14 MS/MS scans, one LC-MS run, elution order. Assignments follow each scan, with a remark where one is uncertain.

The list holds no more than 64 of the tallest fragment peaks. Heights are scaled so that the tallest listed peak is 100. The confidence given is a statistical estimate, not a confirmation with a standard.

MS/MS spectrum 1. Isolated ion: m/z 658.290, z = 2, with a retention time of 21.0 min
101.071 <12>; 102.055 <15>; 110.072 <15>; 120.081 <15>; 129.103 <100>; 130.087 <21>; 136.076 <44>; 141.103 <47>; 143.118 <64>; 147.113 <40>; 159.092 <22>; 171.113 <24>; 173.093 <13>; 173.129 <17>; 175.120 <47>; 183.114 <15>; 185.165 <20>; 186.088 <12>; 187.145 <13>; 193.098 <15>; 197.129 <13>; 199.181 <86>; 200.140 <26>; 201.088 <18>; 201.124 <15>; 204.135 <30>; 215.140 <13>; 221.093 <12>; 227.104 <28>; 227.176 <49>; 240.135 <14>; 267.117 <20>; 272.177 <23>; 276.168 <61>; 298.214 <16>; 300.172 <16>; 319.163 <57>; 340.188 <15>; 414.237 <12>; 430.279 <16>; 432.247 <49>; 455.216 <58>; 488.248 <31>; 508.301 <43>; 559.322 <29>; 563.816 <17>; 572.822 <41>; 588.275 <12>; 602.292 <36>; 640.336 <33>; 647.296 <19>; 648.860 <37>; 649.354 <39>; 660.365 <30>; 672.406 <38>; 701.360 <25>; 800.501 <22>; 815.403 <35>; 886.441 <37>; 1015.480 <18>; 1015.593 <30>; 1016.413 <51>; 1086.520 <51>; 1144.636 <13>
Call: IWSENSYC[Carbamidomethyl]TR (prob. 90%)
Annotated peaks:
m/z 102.055: immonium E
m/z 136.076: immonium Y
m/z 159.092: immonium W
m/z 175.120: y1
m/z 272.177: a2
m/z 276.168: y2
m/z 300.172: b2
m/z 1016.413: y8
Probably co-isolated: GLEGGTKIEIAAR (2+, m/z 657.87): b2 171.113, y4 430.279, y5 559.322, y6 672.406, y7 800.501, y10 1015.593, y11 1144.636

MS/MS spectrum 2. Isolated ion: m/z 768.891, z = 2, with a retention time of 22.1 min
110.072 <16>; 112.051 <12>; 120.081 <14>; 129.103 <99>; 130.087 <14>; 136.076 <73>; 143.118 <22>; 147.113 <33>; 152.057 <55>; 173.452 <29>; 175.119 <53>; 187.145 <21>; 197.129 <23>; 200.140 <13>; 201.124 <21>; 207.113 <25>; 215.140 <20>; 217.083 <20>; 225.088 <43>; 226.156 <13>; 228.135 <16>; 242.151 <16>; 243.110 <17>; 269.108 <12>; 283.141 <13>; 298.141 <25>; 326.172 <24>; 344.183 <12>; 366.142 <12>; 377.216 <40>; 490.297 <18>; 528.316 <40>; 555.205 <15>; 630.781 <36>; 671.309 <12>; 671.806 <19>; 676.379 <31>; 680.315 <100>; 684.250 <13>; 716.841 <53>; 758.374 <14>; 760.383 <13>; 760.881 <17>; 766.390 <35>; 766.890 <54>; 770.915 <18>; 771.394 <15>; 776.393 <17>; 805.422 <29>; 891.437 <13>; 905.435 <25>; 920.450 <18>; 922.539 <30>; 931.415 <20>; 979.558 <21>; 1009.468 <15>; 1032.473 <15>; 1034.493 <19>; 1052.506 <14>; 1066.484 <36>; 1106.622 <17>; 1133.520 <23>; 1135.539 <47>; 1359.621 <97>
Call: KIQDEMTYPGQVK (prob. 90%)
Annotated peaks:
m/z 129.103: y1-18
m/z 130.087: y1-17
m/z 136.076: immonium Y
m/z 147.113: y1
m/z 528.316: y5
m/z 760.383: prec-17^2+
m/z 760.881: prec-17^2+ iso1
m/z 1009.468: b8
m/z 1034.493: y9-18
m/z 1052.506: y9

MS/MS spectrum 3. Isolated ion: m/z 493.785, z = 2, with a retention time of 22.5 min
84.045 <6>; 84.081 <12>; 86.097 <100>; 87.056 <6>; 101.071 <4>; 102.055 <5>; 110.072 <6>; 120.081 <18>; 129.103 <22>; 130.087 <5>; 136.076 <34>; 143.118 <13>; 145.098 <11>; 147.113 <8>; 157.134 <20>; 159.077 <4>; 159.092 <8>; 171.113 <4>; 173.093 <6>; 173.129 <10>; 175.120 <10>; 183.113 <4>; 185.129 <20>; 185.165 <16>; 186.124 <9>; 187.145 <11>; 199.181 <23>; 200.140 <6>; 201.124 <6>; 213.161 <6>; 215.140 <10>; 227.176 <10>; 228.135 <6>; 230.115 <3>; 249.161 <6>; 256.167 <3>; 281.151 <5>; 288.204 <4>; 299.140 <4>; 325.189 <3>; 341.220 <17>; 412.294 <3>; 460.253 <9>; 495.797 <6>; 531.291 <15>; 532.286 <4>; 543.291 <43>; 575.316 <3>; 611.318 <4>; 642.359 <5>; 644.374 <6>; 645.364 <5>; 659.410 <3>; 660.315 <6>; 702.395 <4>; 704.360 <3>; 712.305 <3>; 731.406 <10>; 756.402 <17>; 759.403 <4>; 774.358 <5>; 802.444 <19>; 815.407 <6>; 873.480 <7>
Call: IAASLAGVER (prob. 99%)
Annotated peaks:
m/z 84.045: immonium E-18
m/z 86.097: immonium L/I
m/z 102.055: immonium E
m/z 157.134: a2
m/z 175.120: y1
m/z 185.129: b2
m/z 228.135: internal-AGV
m/z 230.115: internal-AAS
m/z 256.167: b3
m/z 325.189: b4-18
m/z 341.220: internal-LAGV
m/z 460.253: y4
m/z 531.291: y5
m/z 644.374: y6
m/z 731.406: y7
m/z 802.444: y8
m/z 873.480: y9

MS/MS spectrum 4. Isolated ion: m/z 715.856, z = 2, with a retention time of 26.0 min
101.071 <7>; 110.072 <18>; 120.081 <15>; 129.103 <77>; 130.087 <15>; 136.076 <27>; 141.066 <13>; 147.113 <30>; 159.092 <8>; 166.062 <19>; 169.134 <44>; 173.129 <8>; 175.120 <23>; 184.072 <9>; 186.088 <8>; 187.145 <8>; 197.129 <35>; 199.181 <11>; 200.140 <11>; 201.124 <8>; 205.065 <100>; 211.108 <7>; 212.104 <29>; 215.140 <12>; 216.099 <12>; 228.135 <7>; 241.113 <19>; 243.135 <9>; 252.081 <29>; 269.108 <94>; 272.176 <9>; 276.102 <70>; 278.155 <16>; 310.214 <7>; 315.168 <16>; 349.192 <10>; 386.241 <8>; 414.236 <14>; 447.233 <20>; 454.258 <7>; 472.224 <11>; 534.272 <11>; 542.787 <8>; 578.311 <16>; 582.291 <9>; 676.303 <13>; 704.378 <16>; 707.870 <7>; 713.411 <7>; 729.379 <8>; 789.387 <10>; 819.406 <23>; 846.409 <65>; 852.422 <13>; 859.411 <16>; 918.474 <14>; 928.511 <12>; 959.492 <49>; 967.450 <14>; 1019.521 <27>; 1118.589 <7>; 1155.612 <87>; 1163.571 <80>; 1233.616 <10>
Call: M[Oxidation]GAPVIGLNDSGGAR (prob. 99%)
Annotated peaks:
m/z 141.066: b2-64
m/z 175.120: y1
m/z 186.088: internal-GGA
m/z 205.065: b2
m/z 212.104: b3-64
m/z 276.102: b3
m/z 310.214: internal-PVI
m/z 447.233: y5
m/z 472.224: b5
m/z 578.311: y12^2+
m/z 676.303: y7
m/z 789.387: y8
m/z 846.409: y9
m/z 959.492: y10
m/z 967.450: b10-17
m/z 1155.612: y12

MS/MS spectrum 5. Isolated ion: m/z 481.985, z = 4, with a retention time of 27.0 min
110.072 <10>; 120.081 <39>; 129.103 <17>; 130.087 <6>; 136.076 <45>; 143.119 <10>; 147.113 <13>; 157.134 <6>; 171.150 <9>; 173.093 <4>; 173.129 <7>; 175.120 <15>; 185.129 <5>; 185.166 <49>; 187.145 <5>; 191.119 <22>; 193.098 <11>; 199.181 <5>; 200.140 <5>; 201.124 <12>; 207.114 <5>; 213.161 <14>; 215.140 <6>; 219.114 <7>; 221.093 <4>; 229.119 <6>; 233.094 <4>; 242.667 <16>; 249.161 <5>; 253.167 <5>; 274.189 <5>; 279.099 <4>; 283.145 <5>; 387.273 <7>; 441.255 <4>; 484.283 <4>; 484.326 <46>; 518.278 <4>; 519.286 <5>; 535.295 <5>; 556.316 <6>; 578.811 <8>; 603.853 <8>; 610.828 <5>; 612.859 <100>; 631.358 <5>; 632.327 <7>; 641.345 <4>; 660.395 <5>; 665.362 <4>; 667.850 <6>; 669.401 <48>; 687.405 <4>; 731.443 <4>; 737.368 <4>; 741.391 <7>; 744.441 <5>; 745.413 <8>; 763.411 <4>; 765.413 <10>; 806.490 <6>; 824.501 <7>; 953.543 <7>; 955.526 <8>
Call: AFYDSNASTSHIIYAHK (prob. 99%)
Annotated peaks:
m/z 110.072: immonium H
m/z 120.081: immonium F
m/z 129.103: y1-18
m/z 130.087: y1-17
m/z 136.076: immonium Y
m/z 147.113: y1
m/z 191.119: a2
m/z 219.114: b2
m/z 441.255: y7^2+
m/z 518.278: y4
m/z 535.295: y9^2+
m/z 578.811: y10^2+
m/z 631.358: y5
m/z 744.441: y6

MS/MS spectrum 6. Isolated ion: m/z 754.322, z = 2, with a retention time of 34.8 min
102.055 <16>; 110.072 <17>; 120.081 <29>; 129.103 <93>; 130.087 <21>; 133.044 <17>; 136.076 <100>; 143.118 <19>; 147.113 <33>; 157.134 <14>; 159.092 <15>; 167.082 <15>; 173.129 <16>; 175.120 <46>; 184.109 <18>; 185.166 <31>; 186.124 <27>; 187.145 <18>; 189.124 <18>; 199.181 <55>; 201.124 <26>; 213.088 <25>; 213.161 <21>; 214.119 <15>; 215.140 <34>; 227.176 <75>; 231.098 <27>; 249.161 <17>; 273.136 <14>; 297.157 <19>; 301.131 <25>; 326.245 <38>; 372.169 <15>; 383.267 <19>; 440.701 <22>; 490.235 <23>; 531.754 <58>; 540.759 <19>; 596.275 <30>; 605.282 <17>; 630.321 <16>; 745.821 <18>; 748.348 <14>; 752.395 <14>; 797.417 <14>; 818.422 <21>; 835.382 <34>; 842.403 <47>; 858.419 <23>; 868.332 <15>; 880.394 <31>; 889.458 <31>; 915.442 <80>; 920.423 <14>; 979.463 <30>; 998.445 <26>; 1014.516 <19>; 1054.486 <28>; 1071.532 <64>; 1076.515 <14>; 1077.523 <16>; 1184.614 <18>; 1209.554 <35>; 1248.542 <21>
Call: QMSYYSELDTDR (prob. 90%)
Annotated peaks:
m/z 102.055: immonium E
m/z 136.076: immonium Y
m/z 175.120: y1
m/z 748.348: y6
m/z 835.382: y7
m/z 998.445: y8
m/z 1248.542: y10

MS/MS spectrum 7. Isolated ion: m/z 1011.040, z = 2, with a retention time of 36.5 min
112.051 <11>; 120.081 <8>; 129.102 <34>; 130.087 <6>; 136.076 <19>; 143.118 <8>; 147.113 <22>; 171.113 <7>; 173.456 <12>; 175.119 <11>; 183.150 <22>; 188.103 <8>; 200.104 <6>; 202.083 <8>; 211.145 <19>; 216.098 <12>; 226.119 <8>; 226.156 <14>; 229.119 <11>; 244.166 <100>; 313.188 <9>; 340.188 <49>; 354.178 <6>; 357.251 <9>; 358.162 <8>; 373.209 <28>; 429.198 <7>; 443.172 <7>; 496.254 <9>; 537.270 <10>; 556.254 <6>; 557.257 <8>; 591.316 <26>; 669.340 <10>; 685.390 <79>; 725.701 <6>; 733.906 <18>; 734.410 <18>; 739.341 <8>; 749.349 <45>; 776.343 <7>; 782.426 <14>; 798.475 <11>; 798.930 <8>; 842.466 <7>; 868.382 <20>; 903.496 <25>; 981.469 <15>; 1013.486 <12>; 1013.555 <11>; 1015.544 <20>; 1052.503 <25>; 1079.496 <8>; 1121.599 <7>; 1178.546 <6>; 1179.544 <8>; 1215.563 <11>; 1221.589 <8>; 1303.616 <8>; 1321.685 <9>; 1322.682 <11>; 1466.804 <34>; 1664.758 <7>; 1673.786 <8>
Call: NTPIEPGC[Carbamidomethyl]QIIIPSKPEK (prob. 80%); else NTPIEPGC[Carbamidomethyl]QIIIPSKEPK (prob. 10%)
The order of two neighbouring residues is in doubt.
Annotated peaks (best match):
m/z 129.102: y1-18
m/z 130.087: y1-17
m/z 147.113: y1
m/z 188.103: a2
m/z 216.098: b2
m/z 313.188: internal-PSK
m/z 340.188: internal-PIE
m/z 373.209: y3
m/z 443.172: internal-PGC[Carbamidomethyl]Q
m/z 537.270: b5-18
m/z 556.254: internal-PGC[Carbamidomethyl]QI
m/z 669.340: internal-PGC[Carbamidomethyl]QII
m/z 685.390: y6
m/z 733.906: y13^2+
m/z 734.410: y13^2+ iso1
m/z 798.475: y7
m/z 903.496: y16^2+
m/z 1466.804: y13
Probably co-isolated: LDEAQAAGADHVGGEELIPK (2+, m/z 1010.50): b2 229.119, y2 244.166, y3 357.251, b3 358.162, b4 429.198, b5 557.257, y8 842.466, b12 1178.546, y13 1321.685

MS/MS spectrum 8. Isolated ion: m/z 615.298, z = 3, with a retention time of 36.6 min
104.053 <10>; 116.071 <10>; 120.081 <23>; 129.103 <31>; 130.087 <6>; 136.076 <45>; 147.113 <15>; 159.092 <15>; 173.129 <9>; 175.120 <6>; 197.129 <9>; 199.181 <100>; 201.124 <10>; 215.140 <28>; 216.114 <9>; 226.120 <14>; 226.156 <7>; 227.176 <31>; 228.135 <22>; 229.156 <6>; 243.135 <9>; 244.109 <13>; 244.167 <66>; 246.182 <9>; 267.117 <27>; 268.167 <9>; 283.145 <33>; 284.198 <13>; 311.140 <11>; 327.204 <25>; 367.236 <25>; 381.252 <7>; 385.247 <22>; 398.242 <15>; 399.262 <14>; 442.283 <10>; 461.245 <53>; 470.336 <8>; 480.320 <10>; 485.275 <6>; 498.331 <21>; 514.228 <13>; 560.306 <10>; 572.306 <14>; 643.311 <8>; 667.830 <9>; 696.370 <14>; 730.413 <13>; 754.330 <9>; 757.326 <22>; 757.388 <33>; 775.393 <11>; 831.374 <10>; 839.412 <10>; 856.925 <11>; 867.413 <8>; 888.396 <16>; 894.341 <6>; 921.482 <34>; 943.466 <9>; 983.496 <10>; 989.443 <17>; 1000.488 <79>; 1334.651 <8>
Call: MYSKPQLEIYDDDVK (prob. 90%)
Annotated peaks:
m/z 104.053: immonium M
m/z 129.103: y1-18
m/z 130.087: y1-17
m/z 136.076: immonium Y
m/z 147.113: y1
m/z 229.156: y2-17
m/z 246.182: y2
m/z 267.117: a2
m/z 667.830: y11^2+
m/z 754.330: y6
m/z 775.393: y13^2+
m/z 856.925: y14^2+
m/z 867.413: y7
m/z 1334.651: y11
Probably co-isolated: ELTGGMYFGEK (2+, m/z 616.29): b2 243.135, y5 643.311, y7 831.374, y8 888.396, y9 989.443

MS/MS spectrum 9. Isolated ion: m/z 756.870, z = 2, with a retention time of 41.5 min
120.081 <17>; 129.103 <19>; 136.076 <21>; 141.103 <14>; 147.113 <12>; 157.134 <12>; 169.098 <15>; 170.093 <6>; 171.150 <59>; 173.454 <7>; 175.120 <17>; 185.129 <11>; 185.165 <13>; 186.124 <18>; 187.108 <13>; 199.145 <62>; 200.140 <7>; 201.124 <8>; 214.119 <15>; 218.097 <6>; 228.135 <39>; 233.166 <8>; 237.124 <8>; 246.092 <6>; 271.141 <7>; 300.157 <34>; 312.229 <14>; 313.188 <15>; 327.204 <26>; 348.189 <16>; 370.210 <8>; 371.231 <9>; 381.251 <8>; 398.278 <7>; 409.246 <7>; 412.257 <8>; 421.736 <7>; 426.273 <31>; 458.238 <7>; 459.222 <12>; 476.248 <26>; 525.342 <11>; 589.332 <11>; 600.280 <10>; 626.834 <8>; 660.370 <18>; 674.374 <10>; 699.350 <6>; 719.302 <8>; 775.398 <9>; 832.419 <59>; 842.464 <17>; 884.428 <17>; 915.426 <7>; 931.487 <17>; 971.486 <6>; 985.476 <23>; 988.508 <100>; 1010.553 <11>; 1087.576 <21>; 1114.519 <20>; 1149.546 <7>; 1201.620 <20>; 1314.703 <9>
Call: LADVETGQVFYDR (prob. 99%)
Annotated peaks:
m/z 120.081: immonium F
m/z 136.076: immonium Y
m/z 157.134: a2
m/z 175.120: y1
m/z 185.129: b2
m/z 300.157: b3
m/z 600.280: y4
m/z 699.350: y5
m/z 884.428: y7
m/z 985.476: y8
m/z 1114.519: y9
Probably co-isolated: VVINVGVGDAIQNSK (2+, m/z 756.92): y1 147.113, b2 199.145, b3 312.229, y3 348.189, b4 426.273, y4 476.248, b5 525.342, y5 589.332, y6 660.370, y7 775.398, y8 832.419, y9 931.487, y10 988.508, y11 1087.576, y12 1201.620, y13 1314.703

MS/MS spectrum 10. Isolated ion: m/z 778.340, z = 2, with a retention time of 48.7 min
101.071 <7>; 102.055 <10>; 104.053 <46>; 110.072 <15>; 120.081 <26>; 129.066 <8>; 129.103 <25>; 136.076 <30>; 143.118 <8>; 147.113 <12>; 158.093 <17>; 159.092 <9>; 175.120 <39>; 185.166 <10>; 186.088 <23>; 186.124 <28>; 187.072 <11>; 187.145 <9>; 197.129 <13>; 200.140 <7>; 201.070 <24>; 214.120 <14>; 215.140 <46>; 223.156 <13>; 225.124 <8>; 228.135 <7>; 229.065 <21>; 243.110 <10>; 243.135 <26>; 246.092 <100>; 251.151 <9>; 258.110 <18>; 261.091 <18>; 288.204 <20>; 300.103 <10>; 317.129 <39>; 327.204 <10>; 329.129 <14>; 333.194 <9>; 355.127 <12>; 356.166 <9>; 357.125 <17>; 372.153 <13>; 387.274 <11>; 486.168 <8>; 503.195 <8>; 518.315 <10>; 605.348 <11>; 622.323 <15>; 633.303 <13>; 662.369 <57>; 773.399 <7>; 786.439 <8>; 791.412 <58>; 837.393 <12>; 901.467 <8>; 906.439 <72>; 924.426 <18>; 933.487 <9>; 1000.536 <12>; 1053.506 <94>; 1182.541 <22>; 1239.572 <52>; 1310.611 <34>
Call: ELMEESGFGGGEWK (prob. 90%)
Annotated peaks:
m/z 102.055: a1
m/z 104.053: immonium M
m/z 120.081: immonium F
m/z 129.103: y1-18
m/z 147.113: y1
m/z 159.092: immonium W
m/z 215.140: a2
m/z 225.124: b2-18
m/z 243.135: b2
m/z 333.194: y2
m/z 356.166: b3-18
m/z 633.303: y6
m/z 837.393: y8
m/z 924.426: y9
Probably co-isolated: MNAGEFDEGSMVLR (2+, m/z 778.35): y1 175.120, b2 246.092, y2 288.204, b3 317.129, y3 387.274, b5 503.195, y4 518.315, y5 605.348, y6 662.369, y7 791.412, y8 906.439, y9 1053.506, y11 1239.572, y12 1310.611

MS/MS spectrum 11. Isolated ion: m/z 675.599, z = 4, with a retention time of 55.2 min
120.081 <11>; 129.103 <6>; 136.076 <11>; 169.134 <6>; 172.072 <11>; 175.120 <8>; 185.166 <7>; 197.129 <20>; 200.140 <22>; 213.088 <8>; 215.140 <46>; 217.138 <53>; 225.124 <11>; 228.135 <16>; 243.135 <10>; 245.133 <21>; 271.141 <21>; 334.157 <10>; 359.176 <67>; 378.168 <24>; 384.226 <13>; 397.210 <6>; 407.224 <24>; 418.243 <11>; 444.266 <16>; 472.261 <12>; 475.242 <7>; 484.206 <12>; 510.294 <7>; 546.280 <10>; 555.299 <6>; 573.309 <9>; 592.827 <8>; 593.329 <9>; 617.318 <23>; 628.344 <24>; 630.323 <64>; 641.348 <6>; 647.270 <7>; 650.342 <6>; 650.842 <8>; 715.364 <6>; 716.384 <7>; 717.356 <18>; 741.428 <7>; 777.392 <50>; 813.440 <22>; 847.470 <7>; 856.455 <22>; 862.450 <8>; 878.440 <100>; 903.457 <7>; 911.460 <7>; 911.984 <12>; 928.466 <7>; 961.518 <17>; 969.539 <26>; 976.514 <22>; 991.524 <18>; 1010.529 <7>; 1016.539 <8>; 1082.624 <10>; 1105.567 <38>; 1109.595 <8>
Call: EIGSDYIVVGRPITAAEDPVAAYHR (prob. 90%)
Annotated peaks:
m/z 136.076: immonium Y
m/z 175.120: y1
m/z 215.140: a2
m/z 225.124: b2-18
m/z 243.135: b2
m/z 407.224: y7^2+
m/z 475.242: y3
m/z 484.206: b5-18
m/z 546.280: y4
m/z 617.318: y5
m/z 641.348: y18^3+
m/z 647.270: b6-18
m/z 716.384: y6
m/z 813.440: y7
m/z 862.450: y16^2+
m/z 911.984: y17^2+
m/z 928.466: y8
m/z 961.518: y18^2+
Probably co-isolated: MINITFPDGSVR (2+, m/z 675.35): b2 245.133, b3 359.176, y4 418.243, b4 472.261, b5 573.309, y6 630.323, y7 777.392, y8 878.440, y9 991.524, y10 1105.567

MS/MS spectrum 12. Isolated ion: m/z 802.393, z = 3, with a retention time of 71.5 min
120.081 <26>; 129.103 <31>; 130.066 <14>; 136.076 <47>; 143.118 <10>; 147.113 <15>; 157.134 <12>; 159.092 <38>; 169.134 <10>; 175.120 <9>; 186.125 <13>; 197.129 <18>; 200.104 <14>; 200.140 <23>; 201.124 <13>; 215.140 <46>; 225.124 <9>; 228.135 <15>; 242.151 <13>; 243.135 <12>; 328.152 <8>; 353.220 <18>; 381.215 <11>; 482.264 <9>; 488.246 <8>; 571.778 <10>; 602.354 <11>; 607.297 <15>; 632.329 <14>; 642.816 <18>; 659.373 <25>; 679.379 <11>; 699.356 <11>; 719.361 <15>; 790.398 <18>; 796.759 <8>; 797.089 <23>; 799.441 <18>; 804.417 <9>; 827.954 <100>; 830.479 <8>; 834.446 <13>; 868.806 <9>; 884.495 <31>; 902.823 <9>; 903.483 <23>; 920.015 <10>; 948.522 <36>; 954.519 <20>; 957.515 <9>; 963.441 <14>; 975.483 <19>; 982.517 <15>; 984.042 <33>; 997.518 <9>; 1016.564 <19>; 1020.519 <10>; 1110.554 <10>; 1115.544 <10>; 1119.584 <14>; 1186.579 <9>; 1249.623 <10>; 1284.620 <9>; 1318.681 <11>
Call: WSDDAYLGVVLASEGYPGSYKK (prob. 60%)
Annotated peaks:
m/z 129.103: y1-18
m/z 136.076: immonium Y
m/z 147.113: y1
m/z 159.092: immonium W
m/z 679.379: y6
m/z 1115.544: y10
m/z 1186.579: y11

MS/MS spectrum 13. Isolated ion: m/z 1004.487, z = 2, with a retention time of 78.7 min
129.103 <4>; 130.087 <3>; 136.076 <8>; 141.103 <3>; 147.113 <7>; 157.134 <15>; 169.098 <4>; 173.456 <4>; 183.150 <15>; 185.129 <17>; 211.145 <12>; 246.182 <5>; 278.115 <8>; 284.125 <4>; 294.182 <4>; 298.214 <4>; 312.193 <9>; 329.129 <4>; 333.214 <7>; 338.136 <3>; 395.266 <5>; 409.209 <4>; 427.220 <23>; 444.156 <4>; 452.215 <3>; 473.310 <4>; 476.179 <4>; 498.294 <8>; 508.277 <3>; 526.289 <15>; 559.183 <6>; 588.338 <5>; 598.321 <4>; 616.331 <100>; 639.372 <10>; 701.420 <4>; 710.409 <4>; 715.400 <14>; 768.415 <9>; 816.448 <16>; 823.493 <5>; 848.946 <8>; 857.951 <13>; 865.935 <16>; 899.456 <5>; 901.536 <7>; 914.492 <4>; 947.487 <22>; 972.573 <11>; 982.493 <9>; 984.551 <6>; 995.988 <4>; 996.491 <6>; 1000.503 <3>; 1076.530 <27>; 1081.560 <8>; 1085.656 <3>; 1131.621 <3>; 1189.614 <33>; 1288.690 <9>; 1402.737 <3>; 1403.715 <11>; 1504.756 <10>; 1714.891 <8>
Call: YNPAC[Carbamidomethyl]DDSIASLIDNIVK (prob. 90%)
Annotated peaks:
m/z 129.103: y1-18
m/z 130.087: y1-17
m/z 136.076: immonium Y
m/z 147.113: y1
m/z 246.182: y2
m/z 278.115: b2
m/z 473.310: y4
m/z 588.338: y5
m/z 701.420: y6
m/z 865.935: y16^2+
m/z 901.536: y8
m/z 972.573: y9
m/z 1085.656: y10
m/z 1402.737: y13

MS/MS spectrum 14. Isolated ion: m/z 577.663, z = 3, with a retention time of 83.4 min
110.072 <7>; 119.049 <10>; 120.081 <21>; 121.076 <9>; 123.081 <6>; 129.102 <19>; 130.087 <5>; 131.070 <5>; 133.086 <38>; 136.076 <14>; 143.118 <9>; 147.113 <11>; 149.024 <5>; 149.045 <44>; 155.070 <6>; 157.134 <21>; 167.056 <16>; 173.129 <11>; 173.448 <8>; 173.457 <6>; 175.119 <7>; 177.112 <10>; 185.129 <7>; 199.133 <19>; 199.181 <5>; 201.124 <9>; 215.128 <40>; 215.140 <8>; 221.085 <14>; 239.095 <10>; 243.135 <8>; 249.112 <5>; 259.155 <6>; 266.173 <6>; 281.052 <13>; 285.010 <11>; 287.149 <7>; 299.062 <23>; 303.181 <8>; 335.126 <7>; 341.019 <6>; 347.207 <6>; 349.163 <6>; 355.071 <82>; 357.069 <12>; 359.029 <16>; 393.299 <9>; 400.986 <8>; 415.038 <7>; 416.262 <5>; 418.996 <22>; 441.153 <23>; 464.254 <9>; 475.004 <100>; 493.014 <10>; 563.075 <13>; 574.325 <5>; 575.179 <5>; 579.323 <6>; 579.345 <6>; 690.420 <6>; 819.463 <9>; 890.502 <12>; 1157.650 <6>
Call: AIIEFPAVAEILSVMK (prob. 90%)
Annotated peaks:
m/z 120.081: immonium F
m/z 129.102: y1-18
m/z 130.087: y1-17
m/z 147.113: y1
m/z 157.134: a2
m/z 185.129: b2
m/z 464.254: y4
m/z 574.325: b5
m/z 690.420: y6
m/z 819.463: y7
m/z 890.502: y8
m/z 1157.650: y11

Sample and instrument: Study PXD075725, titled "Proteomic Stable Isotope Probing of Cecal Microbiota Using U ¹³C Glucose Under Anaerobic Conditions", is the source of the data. Conditions of this sample: organism: mouse cecal microbiota; treatment: 100% U-13C glucose labelling; medium: deoxygenated M9 medium with 0.3 g/L sodium thioglycolate; setting: anaerobic incubation. Peptides were produced with trypsin as the protease. Instrument = Orbitrap Fusion Lumos; fragmentation = HCD.